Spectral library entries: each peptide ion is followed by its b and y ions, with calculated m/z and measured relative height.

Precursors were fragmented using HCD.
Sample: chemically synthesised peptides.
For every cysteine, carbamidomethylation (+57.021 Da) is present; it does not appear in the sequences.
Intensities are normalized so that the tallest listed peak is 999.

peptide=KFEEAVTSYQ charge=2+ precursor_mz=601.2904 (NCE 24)
147.08: 999 (y1)
310.14: 440 (y2)
397.17: 120 (y3)
405.21: 30 (b3)
498.22: 290 (y4)
534.26: 50 (b4)
597.29: 50 (y5)
605.29: 100 (b5)
668.33: 20 (y6)
704.36: 430 (b6)
797.37: 10 (y7)
805.41: 190 (b7)
892.44: 290 (b8)
1055.50: 420 (b9)

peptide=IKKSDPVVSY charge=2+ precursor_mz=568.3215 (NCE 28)
182.08: 320 (y1)
242.19: 60 (b2)
269.11: 999 (y2)
368.18: 100 (y3)
370.28: 30 (b3)
384.73: 150 (b7^2+)
434.27: 240 (b8^2+)
457.31: 20 (b4)
477.78: 210 (b9^2+)
511.78: 50 (y9^2+)
564.30: 100 (y5)
572.34: 210 (b5)
669.39: 20 (b6)
768.46: 390 (b7)
867.53: 719 (b8)
894.46: 140 (y8)
954.56: 100 (b9)
1022.55: 30 (y9)

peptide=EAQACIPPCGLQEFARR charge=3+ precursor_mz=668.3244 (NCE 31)
175.12: 30 (y1)
201.09: 20 (b2)
329.15: 40 (b3)
400.18: 20 (b4)
568.79: 20 (y9^2+)
617.31: 60 (y10^2+)
665.84: 999 (y11^2+)
722.38: 210 (y12^2+)
802.40: 370 (y13^2+)
837.91: 400 (y14^2+)
901.94: 60 (y15^2+)

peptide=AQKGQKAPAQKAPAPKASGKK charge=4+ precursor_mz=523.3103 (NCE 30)
200.10: 555 (b2)
239.15: 55 (y7^3+)
321.19: 111 (b6^2+)
328.20: 111 (b3)
356.71: 333 (b7^2+)
358.23: 278 (y7^2+)
385.22: 111 (b4)
405.24: 55 (b8^2+)
440.75: 111 (b9^2+)
442.27: 278 (y9^2+)
459.27: 55 (b14^3+)
460.28: 611 (y14^3+)
477.79: 222 (y10^2+)
483.96: 222 (y15^3+)
490.30: 278 (y5)
526.65: 55 (y16^3+)
534.31: 111 (b16^3+)
541.84: 111 (y11^2+)
568.83: 111 (b11^2+)
569.34: 111 (y17^3+)
588.35: 666 (y18^3+)
604.35: 166 (b12^2+)
605.87: 111 (y12^2+)
618.39: 55 (y6)
631.05: 999 (y19^3+)
641.37: 222 (b6)
688.39: 111 (b14^2+)
689.91: 611 (y14^2+)
712.41: 166 (b7)
715.45: 166 (y7)
725.43: 166 (y15^2+)
789.48: 55 (y16^2+)
883.54: 333 (y9)
954.57: 111 (y10)

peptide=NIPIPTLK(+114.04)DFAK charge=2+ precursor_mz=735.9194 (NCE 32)
147.11: 30 (y1)
218.15: 10 (y2)
228.13: 90 (b2)
325.19: 80 (b3)
365.22: 40 (y3)
480.25: 30 (y4)
517.29: 569 (y8^2+)
573.83: 20 (y9^2+)
622.36: 40 (y10^2+)
678.90: 10 (y11^2+)
722.38: 80 (y5)
835.47: 80 (y6)
936.51: 70 (y7)
1033.57: 999 (y8)
1146.65: 60 (y9)
1243.70: 390 (y10)

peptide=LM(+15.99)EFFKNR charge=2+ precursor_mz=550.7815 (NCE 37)
175.12: 230 (y1)
261.13: 170 (b2)
282.67: 20 (y4^2+)
289.16: 180 (y2)
356.20: 130 (y5^2+)
390.17: 110 (b3)
417.26: 250 (y3)
420.72: 60 (y6^2+)
494.24: 180 (y7^2+)
564.33: 519 (y4)
711.39: 699 (y5)
840.44: 999 (y6)
987.47: 50 (y7)

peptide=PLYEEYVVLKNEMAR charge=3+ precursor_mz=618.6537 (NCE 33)
175.12: 260 (y1)
211.14: 859 (b2)
246.16: 60 (y2)
374.21: 270 (b3)
374.69: 160 (y6^2+)
377.20: 170 (y3)
431.23: 130 (y7^2+)
480.77: 190 (y8^2+)
503.25: 140 (b4)
506.24: 190 (y4)
530.30: 140 (y9^2+)
611.83: 170 (y10^2+)
620.28: 999 (y5)
632.29: 250 (b5)
676.36: 190 (y11^2+)
740.88: 370 (y12^2+)
748.38: 939 (y6)
795.36: 300 (b6)
804.90: 50 (b13^2+)
822.41: 939 (y13^2+)
861.46: 929 (y7)
878.95: 310 (y14^2+)
894.42: 210 (b7)
960.53: 949 (y8)
1059.60: 390 (y9)
1222.66: 160 (y10)
1351.70: 120 (y11)

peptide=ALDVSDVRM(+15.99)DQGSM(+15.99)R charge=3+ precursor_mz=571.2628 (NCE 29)
175.12: 10 (y1)
185.13: 210 (b2)
300.16: 250 (b3)
399.22: 20 (b4)
466.21: 20 (y4)
506.72: 20 (y8^2+)
556.25: 200 (y9^2+)
594.27: 50 (y5)
613.77: 80 (y10^2+)
657.28: 450 (y11^2+)
706.82: 270 (y12^2+)
764.33: 999 (y13^2+)
820.87: 30 (y14^2+)

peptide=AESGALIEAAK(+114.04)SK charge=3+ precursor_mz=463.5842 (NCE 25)
147.11: 100 (y1)
201.09: 330 (b2)
234.14: 160 (y2)
309.68: 100 (y5^2+)
374.20: 50 (y6^2+)
416.18: 160 (b5)
430.75: 50 (y7^2+)
476.28: 320 (y3)
529.26: 460 (b6)
547.32: 450 (y4)
594.83: 250 (y11^2+)
618.36: 719 (y5)
642.35: 170 (b7)
747.40: 999 (y6)
771.39: 110 (b8)
860.48: 290 (y7)
973.57: 60 (y8)

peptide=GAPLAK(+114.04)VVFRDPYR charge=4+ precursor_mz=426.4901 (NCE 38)
129.07: 110 (b2)
175.12: 230 (y1)
226.12: 30 (b3)
338.18: 10 (y2)
339.20: 10 (b4)
353.69: 20 (y5^2+)
427.22: 190 (y6^2+)
435.24: 999 (y3)
476.75: 240 (y7^2+)
525.63: 10 (y12^3+)
526.29: 160 (y8^2+)
550.26: 40 (y4)
647.36: 30 (y9^2+)
682.88: 170 (y10^2+)
683.39: 110 (b12^2+)
739.42: 100 (y11^2+)

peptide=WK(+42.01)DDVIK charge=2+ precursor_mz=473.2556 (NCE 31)
147.11: 599 (y1)
260.20: 260 (y2)
357.19: 190 (b2)
359.27: 150 (y3)
380.22: 10 (y6^2+)
474.29: 150 (y4)
587.25: 160 (b4)
589.32: 509 (y5)
686.31: 100 (b5)
759.42: 999 (y6)
799.40: 20 (b6)

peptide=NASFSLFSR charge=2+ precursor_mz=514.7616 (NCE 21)
175.12: 10 (y1)
186.09: 589 (b2)
262.15: 60 (y2)
273.12: 100 (b3)
378.71: 20 (y6^2+)
409.22: 150 (y3)
420.19: 30 (b4)
422.22: 30 (y7^2+)
457.74: 40 (y8^2+)
507.22: 30 (b5)
522.30: 110 (y4)
609.34: 390 (y5)
620.30: 10 (b6)
756.40: 420 (y6)
843.44: 999 (y7)
914.47: 40 (y8)

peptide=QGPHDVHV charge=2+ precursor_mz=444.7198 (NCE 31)
118.09: 182 (y1)
186.09: 68 (b2)
255.15: 999 (y2)
303.65: 91 (y5^2+)
352.18: 272 (y6^2+)
354.21: 386 (y3)
380.69: 136 (y7^2+)
386.18: 363 (b7^2+)
469.24: 318 (y4)
606.30: 272 (y5)
634.29: 91 (b6)
703.35: 182 (y6)
760.37: 45 (y7)
771.35: 45 (b7)

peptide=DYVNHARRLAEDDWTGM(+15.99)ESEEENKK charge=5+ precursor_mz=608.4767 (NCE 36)
147.11: 554 (y1)
275.21: 162 (y2)
279.10: 203 (b2)
286.14: 13 (b7^3+)
389.25: 162 (y3)
432.21: 95 (y7^2+)
480.90: 27 (b12^3+)
496.73: 54 (y8^2+)
518.29: 149 (y4)
519.25: 81 (b13^3+)
570.25: 135 (y9^2+)
581.27: 67 (b14^3+)
598.76: 203 (y10^2+)
614.96: 27 (b15^3+)
647.34: 270 (y5)
649.28: 108 (y11^2+)
663.34: 95 (b11^2+)
720.85: 338 (b12^2+)
776.38: 216 (y6)
778.37: 999 (b13^2+)
863.41: 310 (y7)
871.41: 95 (b14^2+)
950.44: 95 (b16^2+)
992.45: 122 (y8)